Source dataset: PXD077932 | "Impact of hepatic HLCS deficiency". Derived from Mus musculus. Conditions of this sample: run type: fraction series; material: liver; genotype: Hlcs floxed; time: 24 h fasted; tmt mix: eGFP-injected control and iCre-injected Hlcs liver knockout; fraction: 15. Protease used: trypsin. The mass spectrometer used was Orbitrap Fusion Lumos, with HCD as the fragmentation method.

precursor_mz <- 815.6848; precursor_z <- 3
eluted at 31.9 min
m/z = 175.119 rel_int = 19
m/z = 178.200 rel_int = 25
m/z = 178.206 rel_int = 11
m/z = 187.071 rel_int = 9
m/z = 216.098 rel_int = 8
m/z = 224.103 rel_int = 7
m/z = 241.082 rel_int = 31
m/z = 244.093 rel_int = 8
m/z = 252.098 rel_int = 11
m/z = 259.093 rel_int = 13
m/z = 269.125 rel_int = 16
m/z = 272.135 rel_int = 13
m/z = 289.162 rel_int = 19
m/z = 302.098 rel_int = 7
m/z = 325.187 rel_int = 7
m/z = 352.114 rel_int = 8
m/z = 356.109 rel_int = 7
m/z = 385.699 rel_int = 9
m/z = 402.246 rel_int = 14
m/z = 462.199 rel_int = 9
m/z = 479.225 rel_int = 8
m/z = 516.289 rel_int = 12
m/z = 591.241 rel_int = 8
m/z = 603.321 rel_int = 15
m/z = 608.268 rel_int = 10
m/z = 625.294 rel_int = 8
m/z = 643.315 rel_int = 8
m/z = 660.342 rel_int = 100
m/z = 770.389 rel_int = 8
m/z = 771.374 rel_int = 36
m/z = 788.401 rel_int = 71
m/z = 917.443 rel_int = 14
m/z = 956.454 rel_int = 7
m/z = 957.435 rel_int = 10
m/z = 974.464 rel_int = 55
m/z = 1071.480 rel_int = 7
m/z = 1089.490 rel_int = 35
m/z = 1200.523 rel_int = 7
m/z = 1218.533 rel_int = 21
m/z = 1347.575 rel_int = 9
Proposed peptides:
* NGPLNESQEEEEDGEQGSNLNR (99%)
Elemental formula: C95H149N31O45 | Calculated monoisotopic mass: 2444.0324 Da | Share of listed intensity explained: 89% | Backbone bonds with an ion: 14 of 21 | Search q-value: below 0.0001 | From protein: Serine/threonine-protein kinase TAO3 (Taok3, Q8BYC6) | Residues: 318-339 | Protein's organism: Mus musculus | Precursor neutral mass: 2444.033 Da | Order taken from the database: N1-P3, L4-E6, S7-E10
Assignments: 175.119 = y1, 289.162 = y2, 402.246 = y3, 516.289 = y4, 603.321 = y5, 660.342 = y6, 788.401 = y7, 917.443 = y8, 974.464 = y9, 1089.490 = y10, 1218.533 = y11, 1347.575 = y12, 269.125 = b3, 625.294 = b6, 272.135 = y2-17, 643.315 = y6-17, 770.389 = y7-18, 771.374 = y7-17, 385.699 = y7-18^2, 956.454 = y9-18, 957.435 = y9-17, 1071.480 = y10-18, 1200.523 = y11-18, 252.098 = b3-17, 479.225 = b5-17, 608.268 = b6-17, 187.071 = internal GE, 216.098 = internal SQ, 241.082 = internal EE-18, 244.093 = internal NE, 259.093 = internal EE, 302.098 = internal EDG, 325.187 = internal PLN